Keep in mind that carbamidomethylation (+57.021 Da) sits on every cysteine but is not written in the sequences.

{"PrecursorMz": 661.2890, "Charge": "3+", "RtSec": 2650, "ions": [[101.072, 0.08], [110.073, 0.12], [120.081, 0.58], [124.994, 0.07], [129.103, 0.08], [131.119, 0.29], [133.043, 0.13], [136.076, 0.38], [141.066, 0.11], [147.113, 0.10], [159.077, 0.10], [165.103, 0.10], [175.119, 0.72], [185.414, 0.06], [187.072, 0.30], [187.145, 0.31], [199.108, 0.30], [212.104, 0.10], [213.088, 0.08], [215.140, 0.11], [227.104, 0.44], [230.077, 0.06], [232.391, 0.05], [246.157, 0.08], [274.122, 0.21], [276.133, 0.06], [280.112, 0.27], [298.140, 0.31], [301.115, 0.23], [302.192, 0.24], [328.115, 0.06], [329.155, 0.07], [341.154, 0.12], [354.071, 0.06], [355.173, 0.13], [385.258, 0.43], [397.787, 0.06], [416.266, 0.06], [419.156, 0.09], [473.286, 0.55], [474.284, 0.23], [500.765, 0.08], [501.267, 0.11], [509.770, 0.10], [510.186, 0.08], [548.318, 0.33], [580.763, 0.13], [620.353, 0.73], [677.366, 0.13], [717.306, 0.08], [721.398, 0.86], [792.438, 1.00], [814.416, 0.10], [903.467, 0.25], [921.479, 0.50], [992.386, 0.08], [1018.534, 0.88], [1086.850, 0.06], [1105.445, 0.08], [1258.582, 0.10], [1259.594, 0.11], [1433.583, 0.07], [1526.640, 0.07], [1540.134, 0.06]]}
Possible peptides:
  ICFQTGDGECHEYPLR (prob. 0.99)
Molecular formula: C84H124N24O28S2
Calculated monoisotopic mass: 1980.8458 Da
Error: -0.3 ppm
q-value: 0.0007
Protein match: AP-2 complex subunit alpha (AP1alpha, B7FY75)
Protein's organism: Phaeodactylum tricornutum
Residues the ladder does not order: I1-C2, F3-Q4, T5-D7, G8-C10, P14-L15
Labelled peaks:
175.119  y1
120.081  immonium F
385.258  y3
136.076  immonium Y
548.318  y4
274.122  b2
133.043  immonium C(cam)
677.366  y5
580.763  y9 2+
110.073  immonium H
814.416  y6
717.306  y12 2+
101.072  immonium Q
230.077  internal GDG
Further peaks fit a co-eluting peptide: ADNPEATFGGIAR/2 at m/z 659.82, with b2 187.072, y2 246.157, b3 301.115, y5 473.286, y6 620.353, y7 721.398, y8 792.438, y9 921.479, y10 1018.534

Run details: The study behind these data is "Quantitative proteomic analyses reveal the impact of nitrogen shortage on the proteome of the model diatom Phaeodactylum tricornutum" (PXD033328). Source organism: Phaeodactylum tricornutum. Recorded for this sample: strain: Pt1 CCMP2561; material: cells; time: 7 days. Protease used: trypsin. Spectra were recorded on Q Exactive HF using HCD fragmentation.